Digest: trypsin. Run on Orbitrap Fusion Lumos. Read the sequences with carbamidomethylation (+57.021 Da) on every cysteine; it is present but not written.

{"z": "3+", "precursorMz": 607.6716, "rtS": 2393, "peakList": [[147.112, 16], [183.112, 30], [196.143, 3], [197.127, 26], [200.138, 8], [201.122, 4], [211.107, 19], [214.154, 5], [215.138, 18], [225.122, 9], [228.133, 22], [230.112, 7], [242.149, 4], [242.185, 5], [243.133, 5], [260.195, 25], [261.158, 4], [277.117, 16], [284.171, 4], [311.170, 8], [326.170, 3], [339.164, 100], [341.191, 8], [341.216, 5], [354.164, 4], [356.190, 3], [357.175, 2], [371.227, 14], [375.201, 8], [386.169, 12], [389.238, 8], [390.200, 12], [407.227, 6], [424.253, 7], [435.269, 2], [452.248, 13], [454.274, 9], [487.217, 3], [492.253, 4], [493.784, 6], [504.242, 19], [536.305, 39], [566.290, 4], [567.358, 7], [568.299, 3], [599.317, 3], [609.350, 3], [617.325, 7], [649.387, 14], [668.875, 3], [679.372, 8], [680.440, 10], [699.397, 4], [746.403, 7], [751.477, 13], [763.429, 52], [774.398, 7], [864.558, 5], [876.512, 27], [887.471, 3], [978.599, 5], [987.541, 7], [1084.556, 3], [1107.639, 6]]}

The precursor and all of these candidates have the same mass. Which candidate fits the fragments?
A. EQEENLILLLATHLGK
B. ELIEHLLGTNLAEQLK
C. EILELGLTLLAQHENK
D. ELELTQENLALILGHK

D, peptide ELELTQENLALILGHK. Matches (b and y ions) = 2 for A, 4 for B, 5 for C and 12 for D.

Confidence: 99%
Peak identities:
y1	147.112
a2	215.138
b2-H2O	225.122
b2	243.133
y2	284.171
y3	341.191
b3-H2O	354.164
y4	454.274
y5	567.358
b5-H2O	568.299
y11-H2O(2+)	609.350
y12(2+)	668.875
y6	680.440
y7	751.477
y8	864.558
y9	978.599
y10	1107.639